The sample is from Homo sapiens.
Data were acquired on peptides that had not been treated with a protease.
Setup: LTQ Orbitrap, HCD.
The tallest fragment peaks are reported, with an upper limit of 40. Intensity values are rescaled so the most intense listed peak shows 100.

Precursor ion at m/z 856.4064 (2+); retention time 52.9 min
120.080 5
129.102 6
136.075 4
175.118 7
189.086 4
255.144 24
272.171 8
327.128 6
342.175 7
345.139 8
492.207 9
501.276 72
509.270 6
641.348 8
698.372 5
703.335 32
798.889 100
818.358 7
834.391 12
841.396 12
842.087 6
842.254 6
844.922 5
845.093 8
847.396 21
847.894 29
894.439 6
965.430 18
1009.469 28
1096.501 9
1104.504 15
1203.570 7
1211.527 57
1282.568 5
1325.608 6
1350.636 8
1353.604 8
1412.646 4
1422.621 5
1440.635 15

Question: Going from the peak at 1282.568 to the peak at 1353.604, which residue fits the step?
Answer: Gap 71.036: alanine (A), residue mass 71.037.

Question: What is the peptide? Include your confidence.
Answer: DTQFVRFDSDAASPR
Reliability: 0.99

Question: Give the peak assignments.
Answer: 798.889 = y14^2, 501.276 = y5, 1211.527 = b10, 703.335 = y7, 847.894 = precursor-17^2, 1009.469 = b8, 255.144 = y2-17, 847.396 = precursor-18^2, 965.430 = y9, 1440.635 = b13, 1104.504 = y10-17, 492.207 = b4, 1096.501 = b9, 1353.604 = b12, 272.171 = y2, 345.139 = b3, 1350.636 = y12-17, 1203.570 = y11-17, 818.358 = y8, 175.118 = y1, 342.175 = y3-17, 894.439 = b7, 1325.608 = a12, 327.128 = b3-18, 120.080 = immonium F, 1422.621 = b13-18, 1282.568 = b11, 1412.646 = a13, 189.086 = a2